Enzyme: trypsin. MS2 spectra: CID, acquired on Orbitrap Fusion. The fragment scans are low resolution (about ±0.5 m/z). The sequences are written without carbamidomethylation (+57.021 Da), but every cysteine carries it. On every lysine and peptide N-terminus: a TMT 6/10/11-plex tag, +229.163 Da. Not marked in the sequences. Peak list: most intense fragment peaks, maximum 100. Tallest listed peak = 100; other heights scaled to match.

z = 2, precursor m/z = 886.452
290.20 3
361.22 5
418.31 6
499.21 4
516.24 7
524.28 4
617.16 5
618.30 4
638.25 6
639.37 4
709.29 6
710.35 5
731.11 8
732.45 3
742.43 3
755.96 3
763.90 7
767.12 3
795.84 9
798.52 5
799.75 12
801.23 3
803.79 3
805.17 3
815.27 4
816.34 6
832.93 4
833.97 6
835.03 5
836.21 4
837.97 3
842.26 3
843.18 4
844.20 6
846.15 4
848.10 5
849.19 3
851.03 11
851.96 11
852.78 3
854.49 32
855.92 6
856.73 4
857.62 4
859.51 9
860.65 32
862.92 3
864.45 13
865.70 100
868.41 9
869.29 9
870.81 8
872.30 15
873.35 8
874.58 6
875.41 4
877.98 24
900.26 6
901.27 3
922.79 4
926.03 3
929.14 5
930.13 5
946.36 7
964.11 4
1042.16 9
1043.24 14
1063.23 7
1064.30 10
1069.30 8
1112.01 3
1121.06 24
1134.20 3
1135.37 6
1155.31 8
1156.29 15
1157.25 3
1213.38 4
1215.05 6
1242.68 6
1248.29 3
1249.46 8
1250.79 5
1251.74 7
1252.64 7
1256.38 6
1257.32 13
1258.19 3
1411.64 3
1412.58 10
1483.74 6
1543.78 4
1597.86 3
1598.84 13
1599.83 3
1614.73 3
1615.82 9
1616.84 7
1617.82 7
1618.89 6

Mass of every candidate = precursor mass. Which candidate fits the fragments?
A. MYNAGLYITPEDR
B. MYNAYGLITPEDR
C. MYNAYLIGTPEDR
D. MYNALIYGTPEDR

B, peptide MYNAYGLITPEDR.

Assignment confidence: 99%
Fragment annotation: 290.20 (y2 +DR); 516.24 (y4 +PE); 617.16 (y5 +T); 1411.64 (y12); 361.22 (b1 +M); 524.28 (b2 +Y); 638.25 (b3 +N); 709.29 (b4 +A); 872.30 (b5 +Y); 1597.86 (b12); 499.21 (y4-NH3); 854.49 (b5-H2O); 873.35 (b5 isotope)